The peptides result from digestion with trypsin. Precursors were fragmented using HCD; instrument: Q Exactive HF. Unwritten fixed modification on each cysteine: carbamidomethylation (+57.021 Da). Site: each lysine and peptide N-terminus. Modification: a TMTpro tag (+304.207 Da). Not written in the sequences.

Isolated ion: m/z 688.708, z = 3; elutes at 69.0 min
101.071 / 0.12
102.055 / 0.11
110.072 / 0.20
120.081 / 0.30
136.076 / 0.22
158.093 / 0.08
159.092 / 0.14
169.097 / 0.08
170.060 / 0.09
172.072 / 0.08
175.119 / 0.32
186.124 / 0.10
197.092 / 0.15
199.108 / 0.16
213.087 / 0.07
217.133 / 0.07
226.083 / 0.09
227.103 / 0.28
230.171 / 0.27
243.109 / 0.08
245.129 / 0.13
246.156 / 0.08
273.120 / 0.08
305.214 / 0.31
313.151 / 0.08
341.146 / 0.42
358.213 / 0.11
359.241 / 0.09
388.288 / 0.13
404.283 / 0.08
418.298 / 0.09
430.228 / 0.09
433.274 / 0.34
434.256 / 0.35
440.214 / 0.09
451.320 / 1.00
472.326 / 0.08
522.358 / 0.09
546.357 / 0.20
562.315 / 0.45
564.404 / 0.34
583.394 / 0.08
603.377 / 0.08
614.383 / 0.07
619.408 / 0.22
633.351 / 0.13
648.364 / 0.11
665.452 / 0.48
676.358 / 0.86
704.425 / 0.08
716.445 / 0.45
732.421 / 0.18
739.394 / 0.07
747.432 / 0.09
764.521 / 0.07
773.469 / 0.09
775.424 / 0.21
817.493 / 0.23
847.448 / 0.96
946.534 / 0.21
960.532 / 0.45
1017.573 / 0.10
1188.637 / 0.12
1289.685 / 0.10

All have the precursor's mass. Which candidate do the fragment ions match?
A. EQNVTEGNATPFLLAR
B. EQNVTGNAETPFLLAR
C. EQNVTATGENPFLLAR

Answer: B, EQNVTGNAETPFLLAR. Count the b and y ions that match: 12 for A, 14 for B and 11 for C.

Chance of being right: 99%
Fragment matches:
676.36  b(3)
562.32  b(2)
716.45  y(6)
434.26  b(1)
175.12  y(1)
305.21  cleaved tag
120.08  imm. F
817.49  y(7)
946.53  y(8)
775.42  b(4)
1188.64  y(11)
101.07  imm. Q
358.21  int PFL
102.06  imm. E
648.36  a(3)
1017.57  y(9)
1289.69  y(12)
747.43  a(4)
359.24  y(3)
246.16  y(2)
243.11  int GNA
273.12  int TGN
472.33  y(4)
158.09  y(1)-17